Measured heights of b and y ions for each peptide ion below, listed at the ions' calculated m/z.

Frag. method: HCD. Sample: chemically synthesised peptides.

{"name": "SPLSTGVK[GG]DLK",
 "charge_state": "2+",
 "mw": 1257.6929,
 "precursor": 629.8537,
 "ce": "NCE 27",
 "msms": [[1112.595,7,"b10+"],[1074.615,37,"y9+"],[999.511,19,"b9+"],[961.531,100,"y8+"],[884.484,6,"b8+"],[874.499,49,"y7+"],[773.452,44,"y6+"],[716.430,8,"y5+"],[642.346,7,"b7+"],[617.362,18,"y4+"],[586.338,46,"y10++"],[543.277,3,"b6+"],[537.811,11,"y9++"],[486.256,6,"b5+"],[481.269,2,"y8++"],[437.753,3,"y7++"],[385.208,18,"b4+"],[375.224,8,"y3+"],[298.176,30,"b3+"],[260.197,26,"y2+"],[185.092,32,"b2+"],[147.113,10,"y1+"]]}

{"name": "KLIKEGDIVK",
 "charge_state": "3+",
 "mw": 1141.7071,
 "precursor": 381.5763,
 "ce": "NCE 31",
 "msms": [[901.535,8,"y8+"],[897.540,8,"b8+"],[788.451,50,"y7+"],[784.456,10,"b7+"],[660.356,50,"y6+"],[531.314,38,"y5+"],[507.813,23,"y9++"],[483.365,3,"b4+"],[474.292,8,"y4+"],[451.271,23,"y8++"],[449.274,3,"b8++"],[394.729,40,"y7++"],[392.732,10,"b7++"],[359.265,15,"y3+"],[355.270,12,"b3+"],[246.181,30,"y2+"],[242.186,18,"b2+"],[147.113,100,"y1+"]]}

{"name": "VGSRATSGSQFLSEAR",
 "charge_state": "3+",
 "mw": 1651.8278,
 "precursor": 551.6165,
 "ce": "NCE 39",
 "msms": [[1078.528,7,"b11+"],[931.459,42,"b10+"],[850.442,5,"y7+"],[803.401,26,"b9+"],[777.387,12,"y15++"],[722.383,71,"y6+"],[716.369,29,"b8+"],[705.360,9,"y13++"],[704.347,9,"b14++"],[659.347,11,"b7+"],[596.309,3,"b12++"],[575.315,85,"y5+"],[572.315,9,"b6+"],[541.267,7,"y10++"],[471.267,3,"b5+"],[466.233,5,"b10++"],[462.231,100,"y4+"],[402.204,7,"b9++"],[400.230,5,"b4+"],[375.199,18,"y3+"],[330.177,4,"b7++"],[288.161,3,"y5++"],[246.156,57,"y2+"],[244.129,7,"b3+"],[175.119,60,"y1+"],[157.097,13,"b2+"]]}

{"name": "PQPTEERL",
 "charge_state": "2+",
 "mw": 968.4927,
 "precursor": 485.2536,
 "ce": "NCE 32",
 "msms": [[872.447,3,"y7+"],[744.389,100,"y6+"],[647.336,6,"y5+"],[546.288,2,"y4+"],[417.246,8,"y3+"],[372.698,5,"y6++"],[288.203,3,"y2+"],[226.119,33,"b2+"],[132.102,1,"y1+"]]}

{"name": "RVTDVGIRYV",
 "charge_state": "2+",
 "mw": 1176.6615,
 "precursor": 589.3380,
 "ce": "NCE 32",
 "msms": [[1021.568,12,"y9+"],[922.499,16,"y8+"],[821.452,6,"y7+"],[741.425,15,"b7+"],[706.425,92,"y6+"],[628.341,24,"b6+"],[607.356,19,"y5+"],[571.320,10,"b5+"],[550.335,2,"y4+"],[530.799,9,"b9++"],[472.251,100,"b4+"],[449.267,47,"b8++"],[437.251,3,"y3+"],[357.224,4,"b3+"],[281.150,12,"y2+"],[256.177,2,"b2+"]]}

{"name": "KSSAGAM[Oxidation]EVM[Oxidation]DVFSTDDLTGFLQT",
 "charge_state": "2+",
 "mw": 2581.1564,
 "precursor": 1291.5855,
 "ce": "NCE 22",
 "msms": [[1385.608,27,"b13+"],[1344.632,26,"y12+"],[1238.539,38,"b12+"],[1232.056,100,"b23++"],[1197.563,20,"y11+"],[1168.027,86,"b22++"],[1139.471,15,"b11+"],[1111.485,81,"b21++"],[1110.531,10,"y10+"],[1037.951,18,"b20++"],[1024.444,12,"b10+"],[1009.440,22,"b19++"],[958.916,15,"b18++"],[902.374,8,"b17++"],[894.457,7,"y8+"],[877.408,34,"b9+"],[779.430,16,"y7+"],[778.340,7,"b8+"],[666.346,42,"y6+"],[649.297,15,"b7+"],[565.298,28,"y5+"],[508.277,14,"y4+"],[502.262,9,"b6+"],[374.203,11,"b4+"],[361.208,40,"y3+"],[248.124,49,"y2+"]]}

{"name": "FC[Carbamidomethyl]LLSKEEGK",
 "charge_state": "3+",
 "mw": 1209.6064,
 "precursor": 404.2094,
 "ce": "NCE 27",
 "msms": [[903.515,3,"y8+"],[790.430,37,"y7+"],[677.346,57,"y6+"],[590.314,11,"y5+"],[534.274,2,"b4+"],[532.276,100,"y9++"],[462.219,21,"y4+"],[452.261,62,"y8++"],[421.190,14,"b3+"],[395.719,35,"y7++"],[339.177,20,"y6++"],[333.177,12,"y3+"],[308.106,40,"b2+"],[295.661,4,"y5++"],[204.134,32,"y2+"],[147.113,8,"y1+"]]}

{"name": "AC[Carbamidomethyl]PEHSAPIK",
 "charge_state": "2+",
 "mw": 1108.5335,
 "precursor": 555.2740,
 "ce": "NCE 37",
 "msms": [[878.473,100,"y8+"],[781.420,14,"y7+"],[753.298,11,"b7+"],[682.261,4,"b6+"],[652.378,39,"y6+"],[519.755,10,"y9++"],[515.319,29,"y5+"],[439.740,43,"y8++"],[428.287,17,"y4+"],[391.214,6,"y7++"],[377.153,4,"b7++"],[357.250,38,"y3+"],[326.692,14,"y6++"],[260.197,7,"y2+"],[232.075,43,"b2+"],[147.113,36,"y1+"]]}

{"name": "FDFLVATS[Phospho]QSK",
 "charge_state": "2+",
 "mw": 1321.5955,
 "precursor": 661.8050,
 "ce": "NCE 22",
 "msms": [[1176.497,2,"b10+"],[1175.534,6,"y10+"],[1060.507,22,"y9+"],[913.439,29,"y8+"],[800.355,94,"y7+"],[794.408,4,"b7+"],[701.287,100,"y6+"],[693.361,12,"b6+"],[630.249,21,"y5+"],[622.324,37,"b5+"],[530.757,19,"y9++"],[529.202,14,"y4+"],[523.255,40,"b4+"],[410.171,60,"b3+"],[362.203,2,"y3+"],[263.103,29,"b2+"],[234.145,4,"y2+"],[147.113,4,"y1+"]]}

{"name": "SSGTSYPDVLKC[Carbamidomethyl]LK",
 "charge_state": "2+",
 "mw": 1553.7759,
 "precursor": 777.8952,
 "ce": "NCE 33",
 "msms": [[1380.719,3,"y12+"],[1323.698,1,"y11+"],[1222.650,14,"y10+"],[1135.618,17,"y9+"],[972.555,100,"y8+"],[875.502,7,"y7+"],[760.475,13,"y6+"],[734.379,3,"y13++"],[690.863,7,"y12++"],[661.407,13,"y5+"],[611.829,3,"y10++"],[583.236,3,"b6+"],[568.313,7,"y9++"],[548.323,18,"y4+"],[486.781,18,"y8++"],[420.228,19,"y3+"],[420.173,3,"b5+"],[333.140,8,"b4+"],[260.197,3,"y2+"],[232.093,4,"b3+"],[175.071,7,"b2+"],[147.113,6,"y1+"]]}

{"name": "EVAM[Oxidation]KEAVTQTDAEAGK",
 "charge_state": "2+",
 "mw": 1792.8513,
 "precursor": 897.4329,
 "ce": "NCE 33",
 "msms": [[1347.675,43,"y13+"],[1219.580,91,"y12+"],[1090.537,87,"y11+"],[1019.500,49,"y10+"],[920.432,100,"y9+"],[874.434,9,"b8+"],[819.384,19,"y8+"],[783.377,20,"y15++"],[775.365,15,"b7+"],[747.859,9,"y14++"],[704.328,19,"b6+"],[691.326,37,"y7+"],[674.341,26,"y13++"],[660.311,9,"b12++"],[590.278,17,"y6+"],[575.286,16,"b5+"],[475.251,42,"y5+"],[447.191,12,"b4+"],[404.214,28,"y4+"],[300.155,43,"b3+"],[275.171,75,"y3+"],[229.118,24,"b2+"],[204.134,58,"y2+"],[147.113,21,"y1+"]]}

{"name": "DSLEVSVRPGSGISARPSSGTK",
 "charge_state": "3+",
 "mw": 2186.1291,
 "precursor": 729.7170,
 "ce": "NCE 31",
 "msms": [[1301.681,5,"y14+"],[1184.591,1,"b12+"],[1021.019,8,"b21++"],[993.042,19,"y20++"],[970.495,4,"b20++"],[941.984,1,"b19++"],[936.500,97,"y19++"],[890.469,6,"y9+"],[886.463,2,"b8+"],[871.979,100,"y18++"],[822.445,89,"y17++"],[806.426,4,"b16++"],[803.437,1,"y8+"],[778.929,14,"y16++"],[729.395,11,"y15++"],[651.344,6,"y14++"],[576.299,3,"y6+"],[544.261,2,"b5+"],[445.738,2,"y9++"],[445.193,21,"b4+"],[316.150,14,"b3+"],[248.160,2,"y2+"],[203.066,18,"b2+"],[147.113,7,"y1+"]]}

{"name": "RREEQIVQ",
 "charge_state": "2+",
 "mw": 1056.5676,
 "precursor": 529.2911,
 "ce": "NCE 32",
 "msms": [[571.295,11,"b4+"],[456.257,100,"b7++"],[442.252,36,"b3+"],[406.722,60,"b6++"],[350.180,50,"b5++"],[286.151,24,"b4++"],[246.145,15,"y2+"],[147.076,11,"y1+"]]}

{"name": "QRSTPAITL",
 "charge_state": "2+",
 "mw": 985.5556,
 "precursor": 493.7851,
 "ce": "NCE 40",
 "msms": [[855.468,4,"b8+"],[754.421,25,"b7+"],[641.337,100,"b6+"],[473.247,22,"b4+"],[372.199,4,"b3+"],[285.653,5,"b5++"],[285.167,6,"b2+"],[237.127,2,"b4++"],[233.150,48,"y2+"],[132.102,39,"y1+"]]}